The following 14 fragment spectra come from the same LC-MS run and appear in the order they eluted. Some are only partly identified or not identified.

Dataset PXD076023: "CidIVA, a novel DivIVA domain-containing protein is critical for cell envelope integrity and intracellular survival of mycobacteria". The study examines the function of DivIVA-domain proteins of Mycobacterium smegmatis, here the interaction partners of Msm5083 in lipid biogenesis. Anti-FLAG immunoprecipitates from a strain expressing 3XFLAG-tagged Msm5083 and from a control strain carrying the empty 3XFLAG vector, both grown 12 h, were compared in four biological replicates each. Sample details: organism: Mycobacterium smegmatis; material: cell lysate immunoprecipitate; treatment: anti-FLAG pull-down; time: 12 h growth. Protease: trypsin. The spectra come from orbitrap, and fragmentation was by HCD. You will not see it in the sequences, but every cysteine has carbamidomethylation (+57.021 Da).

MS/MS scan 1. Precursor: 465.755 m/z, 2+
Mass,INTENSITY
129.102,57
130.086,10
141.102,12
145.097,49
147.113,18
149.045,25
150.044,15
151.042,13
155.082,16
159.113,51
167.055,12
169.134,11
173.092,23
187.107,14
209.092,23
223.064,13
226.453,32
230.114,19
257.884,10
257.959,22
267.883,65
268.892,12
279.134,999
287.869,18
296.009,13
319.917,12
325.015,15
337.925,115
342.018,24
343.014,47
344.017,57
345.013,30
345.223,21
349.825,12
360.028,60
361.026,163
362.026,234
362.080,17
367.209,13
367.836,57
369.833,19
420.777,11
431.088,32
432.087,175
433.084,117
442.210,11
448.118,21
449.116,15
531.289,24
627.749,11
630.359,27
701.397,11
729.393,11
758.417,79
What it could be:
1. TAGAVADAVR [90%]
PTMs: none | Monoisotopic mass: 929.4930 Da | Matched intensity: 9% | Neutral mass: 929.495 Da
Labelled peaks: 145.097: a2, 155.082: b2-H2O, 173.092: b2, 230.114: b3, 345.223: y3, 531.289: y5, 630.359: y6, 701.397: y7, 758.417: y8

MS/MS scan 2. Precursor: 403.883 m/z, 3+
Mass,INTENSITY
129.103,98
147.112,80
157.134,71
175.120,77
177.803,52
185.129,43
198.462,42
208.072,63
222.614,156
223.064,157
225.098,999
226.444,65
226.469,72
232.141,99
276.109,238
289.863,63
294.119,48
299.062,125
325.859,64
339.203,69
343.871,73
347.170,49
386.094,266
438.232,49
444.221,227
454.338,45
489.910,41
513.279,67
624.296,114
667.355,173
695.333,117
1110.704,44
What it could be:
1. IRQDPGVPDGR [99%]
PTMs: none | Monoisotopic mass: 1208.6262 Da | Matched intensity: 22% | Neutral mass: 1208.627 Da
Labelled peaks: 175.120: y1, 222.614: y4++, 232.141: y2, 347.170: y3, 444.221: y4, 513.279: b4, 667.355: b6

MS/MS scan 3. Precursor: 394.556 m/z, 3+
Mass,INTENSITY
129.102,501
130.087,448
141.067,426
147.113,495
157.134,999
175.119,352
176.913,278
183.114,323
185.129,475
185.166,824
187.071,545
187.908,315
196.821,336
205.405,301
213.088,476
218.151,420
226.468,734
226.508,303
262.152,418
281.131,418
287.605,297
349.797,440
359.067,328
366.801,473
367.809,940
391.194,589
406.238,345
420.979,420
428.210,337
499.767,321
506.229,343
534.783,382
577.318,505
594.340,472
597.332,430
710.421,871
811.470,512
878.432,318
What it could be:
1. LAGETLEHLAK [99%]
PTMs: none | Monoisotopic mass: 1180.6452 Da | Matched intensity: 33% | Neutral mass: 1180.646 Da
Labelled peaks: 129.102: y1-H2O, 130.087: y1-NH3, 147.113: y1, 157.134: a2, 185.129: b2, 218.151: y2, 406.238: y7++, 534.783: y10++, 597.332: y5, 710.421: y6, 811.470: y7

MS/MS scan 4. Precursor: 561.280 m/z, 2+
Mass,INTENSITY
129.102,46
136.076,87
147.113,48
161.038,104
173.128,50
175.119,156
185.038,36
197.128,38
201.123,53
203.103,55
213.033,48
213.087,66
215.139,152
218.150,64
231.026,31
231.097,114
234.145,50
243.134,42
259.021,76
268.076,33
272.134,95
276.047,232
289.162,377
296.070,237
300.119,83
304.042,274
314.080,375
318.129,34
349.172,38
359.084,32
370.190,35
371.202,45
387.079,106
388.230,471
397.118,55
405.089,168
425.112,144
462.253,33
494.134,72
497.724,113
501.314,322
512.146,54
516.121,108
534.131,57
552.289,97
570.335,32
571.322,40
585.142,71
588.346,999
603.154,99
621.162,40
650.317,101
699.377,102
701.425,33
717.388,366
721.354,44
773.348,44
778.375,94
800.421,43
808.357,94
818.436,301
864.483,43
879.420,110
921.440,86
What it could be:
1. ELTGAGMLDSK [90%]
PTMs: none | Monoisotopic mass: 1120.5434 Da | Matched intensity: 10% | Neutral mass: 1120.545 Da
Labelled peaks: 129.102: y1-H2O, 147.113: y1, 215.139: a2, 234.145: y2, 243.134: b2, 349.172: y3, 462.253: y4, 650.317: y6, 721.354: y7, 778.375: y8, 879.420: y9

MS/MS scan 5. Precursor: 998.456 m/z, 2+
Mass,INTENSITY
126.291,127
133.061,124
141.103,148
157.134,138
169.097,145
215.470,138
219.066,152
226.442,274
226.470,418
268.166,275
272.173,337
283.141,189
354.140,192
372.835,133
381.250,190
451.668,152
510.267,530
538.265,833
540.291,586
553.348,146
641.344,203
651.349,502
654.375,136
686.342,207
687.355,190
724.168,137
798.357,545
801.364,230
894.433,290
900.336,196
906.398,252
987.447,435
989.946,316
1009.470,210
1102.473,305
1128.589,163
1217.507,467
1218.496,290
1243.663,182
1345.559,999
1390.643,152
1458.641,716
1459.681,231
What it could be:
1. AISEHIQDDWCTPGNPR [99%]
PTMs: only the fixed ones | Monoisotopic mass: 1994.8905 Da | Matched intensity: 64% | Neutral mass: 1994.897 Da
Labelled peaks: 157.134: a2, 272.173: y2, 354.140: SEH internal, 510.267: a5, 538.265: b5, 540.291: y5, 641.344: y6, 651.349: b6, 798.357: y13++, 801.364: y7, 894.433: b8, 906.398: y15++, 987.447: y8, 989.946: precursor-NH3++, 1009.470: b9, 1102.473: y9, 1217.507: y10, 1345.559: y11, 1458.641: y12

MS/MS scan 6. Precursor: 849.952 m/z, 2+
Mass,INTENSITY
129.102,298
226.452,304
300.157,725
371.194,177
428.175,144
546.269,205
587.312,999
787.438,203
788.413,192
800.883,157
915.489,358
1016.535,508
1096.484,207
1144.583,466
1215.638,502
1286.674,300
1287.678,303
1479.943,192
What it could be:
1. IGEIAAQTQTVPESVR [99%]
PTMs: none | Monoisotopic mass: 1697.8948 Da | Matched intensity: 73% | Neutral mass: 1697.889 Da
Labelled peaks: 300.157: b3, 371.194: GEIA internal, 587.312: y5, 787.438: y7, 915.489: y8, 1016.535: y9, 1144.583: y10, 1215.638: y11, 1286.674: y12, 1287.678: y12 13C

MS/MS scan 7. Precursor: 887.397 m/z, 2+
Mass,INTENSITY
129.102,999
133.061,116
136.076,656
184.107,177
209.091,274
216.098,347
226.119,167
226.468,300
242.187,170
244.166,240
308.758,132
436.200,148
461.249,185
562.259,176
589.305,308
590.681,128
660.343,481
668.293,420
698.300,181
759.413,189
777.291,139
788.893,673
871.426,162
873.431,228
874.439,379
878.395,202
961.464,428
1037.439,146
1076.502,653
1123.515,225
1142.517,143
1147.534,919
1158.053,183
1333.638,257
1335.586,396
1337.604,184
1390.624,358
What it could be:
1. YGYGWADSDVAGASAQR [99%]
PTMs: none | Monoisotopic mass: 1772.7754 Da | Matched intensity: 48% | Neutral mass: 1772.779 Da
Labelled peaks: 136.076: Y immonium, 216.098: GAS internal, 461.249: y4, 589.305: y6, 660.343: y7, 698.300: b6, 759.413: y8, 874.439: y9, 878.395: precursor-H2O++, 961.464: y10, 1076.502: y11, 1147.534: y12, 1333.638: y13, 1390.624: y14

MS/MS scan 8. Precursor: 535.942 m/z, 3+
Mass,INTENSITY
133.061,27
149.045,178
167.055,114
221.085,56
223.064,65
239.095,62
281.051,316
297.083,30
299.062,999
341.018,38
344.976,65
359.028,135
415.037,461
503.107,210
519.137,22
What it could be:
1. STHTYTAQIDELVK [60%]
Neutral mass: 1604.804 Da
Labelled peaks: none made

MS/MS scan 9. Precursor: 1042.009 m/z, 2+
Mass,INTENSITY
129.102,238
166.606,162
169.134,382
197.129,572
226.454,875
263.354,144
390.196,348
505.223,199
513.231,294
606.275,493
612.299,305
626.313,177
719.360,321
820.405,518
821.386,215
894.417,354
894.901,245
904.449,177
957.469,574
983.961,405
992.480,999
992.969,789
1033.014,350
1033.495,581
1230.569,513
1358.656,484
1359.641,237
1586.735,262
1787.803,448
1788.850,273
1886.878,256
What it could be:
1. VPVSNDIQSWHTLTDNEK [99%]
PTMs: none | Monoisotopic mass: 2082.0018 Da | Matched intensity: 76% | Neutral mass: 2082.003 Da
Labelled peaks: 129.102: y1-H2O, 169.134: a2, 197.129: b2, 390.196: y3, 505.223: y4, 513.231: PVSND internal, 606.275: y5, 612.299: b6, 626.313: PVSNDI internal, 719.360: y6, 820.405: y7, 894.417: y15++, 904.449: b16++, 957.469: y8, 983.961: y17-NH3++, 992.480: y17++, 1033.014: precursor-H2O++, 1033.495: precursor-NH3++, 1230.569: y10, 1358.656: y11, 1586.735: y13, 1787.803: y15, 1886.878: y16

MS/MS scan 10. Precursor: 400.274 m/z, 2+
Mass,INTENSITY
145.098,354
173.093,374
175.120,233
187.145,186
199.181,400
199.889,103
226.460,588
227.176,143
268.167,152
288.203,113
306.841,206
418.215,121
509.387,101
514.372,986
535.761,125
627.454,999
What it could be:
1. ATLILLR [95%]
PTMs: none | Monoisotopic mass: 798.5327 Da | Matched intensity: 72% | Neutral mass: 798.533 Da
Labelled peaks: 145.098: a2, 173.093: b2, 175.120: y1, 199.181: LI-CO internal, 227.176: LI internal, 268.167: b3-H2O, 288.203: y2, 514.372: y4, 627.454: y5

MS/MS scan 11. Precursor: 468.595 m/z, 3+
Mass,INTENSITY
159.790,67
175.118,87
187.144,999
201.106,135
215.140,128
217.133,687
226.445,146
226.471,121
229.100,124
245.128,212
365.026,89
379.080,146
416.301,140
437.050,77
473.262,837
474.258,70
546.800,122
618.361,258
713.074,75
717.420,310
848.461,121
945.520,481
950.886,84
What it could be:
1. TLPFPMVSDLKR [99%]
PTMs: none | Monoisotopic mass: 1402.7643 Da | Matched intensity: 84% | Neutral mass: 1402.763 Da
Labelled peaks: 175.118: y1, 187.144: a2, 201.106: PM-CO internal, 215.140: b2, 217.133: PF-CO internal, 229.100: PM internal, 245.128: PF internal, 416.301: y3, 473.262: y8++, 546.800: y9++, 618.361: y5, 717.420: y6, 848.461: y7, 945.520: y8

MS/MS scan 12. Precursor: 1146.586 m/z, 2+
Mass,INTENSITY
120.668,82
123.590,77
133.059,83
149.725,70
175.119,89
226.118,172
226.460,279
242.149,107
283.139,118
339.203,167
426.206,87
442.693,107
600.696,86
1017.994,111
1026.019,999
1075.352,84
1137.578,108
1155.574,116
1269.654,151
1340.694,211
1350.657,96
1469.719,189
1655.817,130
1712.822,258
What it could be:
1. LQPQLGWEANEPDELAQVVR [90%]
PTMs: none | Monoisotopic mass: 2291.1546 Da | Matched intensity: 65% | Neutral mass: 2291.157 Da
Labelled peaks: 175.119: y1, 226.118: QP internal, 242.149: b2, 339.203: b3, 1026.019: y18++, 1137.578: b10, 1269.654: y11, 1340.694: y12, 1469.719: y13, 1655.817: y14, 1712.822: y15

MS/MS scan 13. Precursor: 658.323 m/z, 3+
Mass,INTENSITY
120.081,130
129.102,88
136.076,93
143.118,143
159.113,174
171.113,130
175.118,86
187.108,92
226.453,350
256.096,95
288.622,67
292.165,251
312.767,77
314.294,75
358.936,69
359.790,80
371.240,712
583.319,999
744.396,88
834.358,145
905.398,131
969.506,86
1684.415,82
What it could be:
1. SVEELM(ox)EAVDASIPDPVR [90%]
PTMs: oxidation on M6 | Monoisotopic mass: 1971.9459 Da | Matched intensity: 69% | Neutral mass: 1971.947 Da
Labelled peaks: 143.118: AV-CO internal, 159.113: a2, 171.113: AV internal, 175.118: y1, 187.108: b2, 292.165: y5++, 371.240: y3, 583.319: y5, 834.358: b7, 905.398: b8, 969.506: y9

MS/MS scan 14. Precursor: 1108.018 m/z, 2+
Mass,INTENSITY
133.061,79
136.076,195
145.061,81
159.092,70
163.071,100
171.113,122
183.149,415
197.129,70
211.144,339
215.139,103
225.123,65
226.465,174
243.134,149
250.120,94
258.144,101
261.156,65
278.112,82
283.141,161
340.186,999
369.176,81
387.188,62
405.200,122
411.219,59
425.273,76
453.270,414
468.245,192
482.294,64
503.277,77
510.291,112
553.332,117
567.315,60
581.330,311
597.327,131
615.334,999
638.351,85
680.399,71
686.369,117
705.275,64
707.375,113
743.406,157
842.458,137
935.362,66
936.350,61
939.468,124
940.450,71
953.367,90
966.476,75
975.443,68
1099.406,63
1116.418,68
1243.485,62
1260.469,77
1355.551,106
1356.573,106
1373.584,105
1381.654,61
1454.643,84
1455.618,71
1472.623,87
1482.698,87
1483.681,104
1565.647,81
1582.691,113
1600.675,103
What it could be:
1. NYDGSWTEYGSLVGAPIELGS [99%]
PTMs: none | Monoisotopic mass: 2214.0117 Da | Matched intensity: 58% | Neutral mass: 2214.021 Da
Labelled peaks: 136.076: Y immonium, 145.061: y2-H2O, 159.092: W immonium, 163.071: y2, 250.120: a2, 258.144: y3-H2O, 278.112: b2, 340.186: PIE internal, 387.188: y4-H2O, 405.200: y4, 411.219: APIE internal, 453.270: PIEL internal, 510.291: PIELG internal, 597.327: y6-H2O, 615.334: y6, 686.369: y7, 705.275: b6-H2O, 743.406: y8, 842.458: y9, 935.362: b8-H2O, 936.350: b8-NH3, 953.367: b8, 1099.406: b9-NH3, 1116.418: b9, 1260.469: b11, 1355.551: b12-H2O, 1373.584: b12, 1454.643: b13-H2O, 1455.618: b13-NH3, 1472.623: b13, 1582.691: b15-H2O, 1600.675: b15